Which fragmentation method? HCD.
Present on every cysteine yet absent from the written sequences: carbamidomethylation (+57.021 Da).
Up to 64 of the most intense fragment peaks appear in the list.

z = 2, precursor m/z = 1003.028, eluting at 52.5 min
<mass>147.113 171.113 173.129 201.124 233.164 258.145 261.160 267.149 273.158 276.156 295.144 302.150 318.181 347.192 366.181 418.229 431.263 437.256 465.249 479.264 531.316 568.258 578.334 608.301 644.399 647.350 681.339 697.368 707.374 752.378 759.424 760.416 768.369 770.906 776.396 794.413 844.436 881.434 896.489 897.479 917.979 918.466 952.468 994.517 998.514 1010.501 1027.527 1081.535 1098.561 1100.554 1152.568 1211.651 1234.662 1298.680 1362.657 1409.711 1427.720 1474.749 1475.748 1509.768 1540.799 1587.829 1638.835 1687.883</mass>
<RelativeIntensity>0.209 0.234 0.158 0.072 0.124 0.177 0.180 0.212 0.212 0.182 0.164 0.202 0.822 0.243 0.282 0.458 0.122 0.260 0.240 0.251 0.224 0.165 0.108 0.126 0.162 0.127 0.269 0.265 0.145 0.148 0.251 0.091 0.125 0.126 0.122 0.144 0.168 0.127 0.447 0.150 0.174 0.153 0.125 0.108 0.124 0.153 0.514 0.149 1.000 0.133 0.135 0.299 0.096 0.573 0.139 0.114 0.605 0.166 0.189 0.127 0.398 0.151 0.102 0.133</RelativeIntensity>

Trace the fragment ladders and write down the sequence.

At charge 2+, a precursor m/z of 1003.028 gives a neutral mass of 2004.041 Da.

Here is the y series, read from the C-terminus and starting from water plus a proton (19.018):
y1 147.113: +128.095 = K
y2 276.156: +129.043 = E
y3 347.192: +71.036 = A
y4 418.229: +71.037 = A
y5 531.316: +113.087 = L/I
y6 644.399: +113.083 = L/I
y7 759.424: +115.025 = D
y8 896.489: +137.065 = H
y9 1027.527: +131.038 = M
y10 1098.561: +71.034 = A
y11 1211.651: +113.090 = L/I
y12 1298.680: +87.029 = S
y13 1427.720: +129.040 = E
y14 1540.799: +113.079 = L/I
y15 1687.883: +147.084 = F
MH+ - last y ion: 317.17 = an open gap

b ions, from the N-terminus, starting at a proton (1.007):
b2 171.113: +170.106 = a gap that may be A + V, or G + L/I (this step gives no order)
b3 318.181: +147.068 = F
b4 465.249: +147.068 = F
b5 578.334: +113.085 = L/I
b6 707.374: +129.040 = E
b7 794.413: +87.039 = S
b ion 1474.749: +680.336 = an open gap
b ion 1587.829: +113.080 = L/I

Combined: (170.106 Da)FFLESLAMHDLLAAEK. These steps give only the mass of each gap. Any L could be I.

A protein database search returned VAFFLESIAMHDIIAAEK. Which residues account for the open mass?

The gap of 170.106 is VA, calculated 170.106.
Peptide mass: 2004.039 Da (calculated).

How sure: 99%
Peaks accounted for: y1 = 147.113 | y2 = 276.156 | y3 = 347.192 | y4 = 418.229 | y5 = 531.316 | y6 = 644.399 | y7 = 759.424 | y8 = 896.489 | y9 = 1027.527 | y10 = 1098.561 | y11 = 1211.651 | y12 = 1298.680 | y13 = 1427.720 | y14 = 1540.799 | y14^2 = 770.906 | y15 = 1687.883 | y15^2 = 844.436 | y16^2 = 917.979 | b2 = 171.113 | b3 = 318.181 | b4 = 465.249 | b5 = 578.334 | b6 = 707.374 | b7 = 794.413 | b12^2 = 681.339 | b13 = 1474.749 | b14 = 1587.829 | y2-18 = 258.145 | y9-17 = 1010.501 | y10-17 = 1081.535 | y13-18 = 1409.711 | b7-18 = 776.396 | a4 = 437.256 | precursor-17^2 = 994.517 | internal-SI-28 = 173.129 | internal-SI = 201.124 | internal-FL-28 = 233.164 | internal-FL = 261.160 | internal-FF-28 = 267.149 | internal-FF = 295.144 | internal-AFF = 366.181 | internal-AFFL = 479.264 | b13 13C = 1475.748